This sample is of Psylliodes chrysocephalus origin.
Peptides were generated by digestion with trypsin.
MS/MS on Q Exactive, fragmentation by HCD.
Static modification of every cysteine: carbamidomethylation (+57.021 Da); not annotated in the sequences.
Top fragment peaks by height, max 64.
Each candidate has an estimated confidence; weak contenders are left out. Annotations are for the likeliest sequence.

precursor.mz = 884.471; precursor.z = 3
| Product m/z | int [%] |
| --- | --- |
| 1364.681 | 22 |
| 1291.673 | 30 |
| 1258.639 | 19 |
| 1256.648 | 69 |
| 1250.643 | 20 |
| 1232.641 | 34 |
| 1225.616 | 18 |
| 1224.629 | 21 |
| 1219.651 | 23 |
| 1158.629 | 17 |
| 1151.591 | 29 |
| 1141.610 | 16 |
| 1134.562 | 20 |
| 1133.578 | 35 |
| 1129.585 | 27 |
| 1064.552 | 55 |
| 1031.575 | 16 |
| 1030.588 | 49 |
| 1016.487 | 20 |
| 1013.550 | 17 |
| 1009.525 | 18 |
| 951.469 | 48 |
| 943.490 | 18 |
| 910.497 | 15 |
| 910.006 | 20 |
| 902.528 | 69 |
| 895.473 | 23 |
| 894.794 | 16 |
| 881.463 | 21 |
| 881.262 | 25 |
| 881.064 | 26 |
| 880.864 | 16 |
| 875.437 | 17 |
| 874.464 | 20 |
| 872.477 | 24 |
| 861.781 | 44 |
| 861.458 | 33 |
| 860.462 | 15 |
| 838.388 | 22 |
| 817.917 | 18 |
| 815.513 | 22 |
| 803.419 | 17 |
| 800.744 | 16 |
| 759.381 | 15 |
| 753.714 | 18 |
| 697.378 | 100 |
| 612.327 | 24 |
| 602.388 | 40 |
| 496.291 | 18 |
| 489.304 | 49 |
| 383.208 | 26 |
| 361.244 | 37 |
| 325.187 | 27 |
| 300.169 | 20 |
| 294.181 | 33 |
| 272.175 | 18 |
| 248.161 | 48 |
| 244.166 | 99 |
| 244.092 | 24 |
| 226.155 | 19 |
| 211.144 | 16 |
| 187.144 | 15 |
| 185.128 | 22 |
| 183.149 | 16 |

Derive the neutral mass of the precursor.
With 1.00728 as the proton mass, (m/z − 1.00728) × 3 = 2650.391 Da.

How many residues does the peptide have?
It contains 23 residues.

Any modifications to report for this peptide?
Modifications to report: none.

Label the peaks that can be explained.
248.16 is y2, 361.24 is y3, 489.30 is y4, 602.39 is y5, 902.53 is y8, 1030.59 is y9, 1158.63 is y10, 185.13 is b2, 838.39 is b7, 951.47 is b8, 1064.55 is b9, 1151.59 is b10, 1250.64 is b11, 1364.68 is b12, 875.44 is b15 2+, 1013.55 is y9-NH3, 1141.61 is y10-NH3, 1225.62 is y21-NH3 2+, 1133.58 is b10-H2O, 1134.56 is b10-NH3, 1232.64 is b11-H2O, 1016.49 is b18-H2O 2+, 244.09 is NE internal

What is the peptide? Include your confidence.
ALNCLEHLLSVNEQQSNVIQITK [0.90]

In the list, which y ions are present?
y2, y3, y4, y5, y8, y9 and y10.